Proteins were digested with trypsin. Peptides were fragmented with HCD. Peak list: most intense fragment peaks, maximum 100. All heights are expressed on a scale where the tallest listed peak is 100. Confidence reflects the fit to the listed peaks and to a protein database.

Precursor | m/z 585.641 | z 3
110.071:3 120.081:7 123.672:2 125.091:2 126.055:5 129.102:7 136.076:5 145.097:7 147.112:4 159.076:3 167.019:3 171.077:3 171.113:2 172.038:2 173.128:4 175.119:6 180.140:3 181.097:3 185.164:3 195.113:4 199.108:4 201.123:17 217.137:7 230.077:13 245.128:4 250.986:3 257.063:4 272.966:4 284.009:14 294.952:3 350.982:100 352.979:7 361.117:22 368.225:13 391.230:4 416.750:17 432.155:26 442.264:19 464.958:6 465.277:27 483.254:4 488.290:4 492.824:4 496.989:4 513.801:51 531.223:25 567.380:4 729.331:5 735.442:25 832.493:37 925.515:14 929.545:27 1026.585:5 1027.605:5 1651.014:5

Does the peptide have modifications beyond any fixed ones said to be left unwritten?
None.

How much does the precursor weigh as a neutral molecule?
Evaluating 3 × (m/z − 1.00728) gives 1753.901 Da.

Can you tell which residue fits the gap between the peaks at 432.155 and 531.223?
The gap amounts to 99.068; the matching residue is valine (V) at residue mass 99.068.

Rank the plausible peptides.
- NDMAVPTPPPPPVPPTK (prob. 0.99)

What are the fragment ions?
147.112 y1 | 442.264 y4 | 735.442 y7 | 368.225 y7^2 | 832.493 y8 | 416.750 y8^2 | 929.545 y9 | 465.277 y9^2 | 513.801 y10^2 | 230.077 b2 | 361.117 b3 | 432.155 b4 | 531.223 b5 | 729.331 b7 | 129.102 y1-H2O | 171.113 int. AV | 181.097 int. PT-H2O | 195.113 int. PP | 199.108 int. PT | 488.290 int. PPPPV

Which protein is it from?
Mediator of RNA polymerase II transcription subunit 15 (MED15, Q96RN5), residues 597 to 613.